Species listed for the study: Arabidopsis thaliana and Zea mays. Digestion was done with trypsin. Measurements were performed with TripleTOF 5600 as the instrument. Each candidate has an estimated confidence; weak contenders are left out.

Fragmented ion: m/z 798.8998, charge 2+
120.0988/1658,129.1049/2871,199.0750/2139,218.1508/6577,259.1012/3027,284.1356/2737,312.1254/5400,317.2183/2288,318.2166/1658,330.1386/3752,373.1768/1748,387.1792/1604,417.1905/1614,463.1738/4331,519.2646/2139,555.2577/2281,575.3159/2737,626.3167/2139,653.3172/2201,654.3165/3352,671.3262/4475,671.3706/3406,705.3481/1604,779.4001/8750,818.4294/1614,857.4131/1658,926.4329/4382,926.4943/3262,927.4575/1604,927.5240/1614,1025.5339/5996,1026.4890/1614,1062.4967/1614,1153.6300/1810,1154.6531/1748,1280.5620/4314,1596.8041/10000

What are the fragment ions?
* 218.1508 = y2 +AK
* 317.2183 = y3 +V
* 575.3159 = y5 +EE
* 779.4001 = y7 +GF
* 926.4329 = y8 +F
* 1025.5339 = y9 +V
* 1153.6300 = y10 +K
* 330.1386 = b3 +(ac)-ASE
* 671.3262 = b6 +NKV
* 818.4294 = b7 +F
* 1280.5620 = b11
* 129.1049 = y1-H2O
* 705.3481 = y6-NH3
* 312.1254 = b3-H2O
* 555.2577 = b5-NH3
* 653.3172 = b6-H2O
* 654.3165 = b6-NH3
* 857.4131 = b8-H2O
* 1596.8041 = prec

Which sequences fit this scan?
#1 (ac)-ASENKVFGFEEVAK (confidence 99%)

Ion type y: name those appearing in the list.
y2, y3, y5, y7, y8, y9 and y10.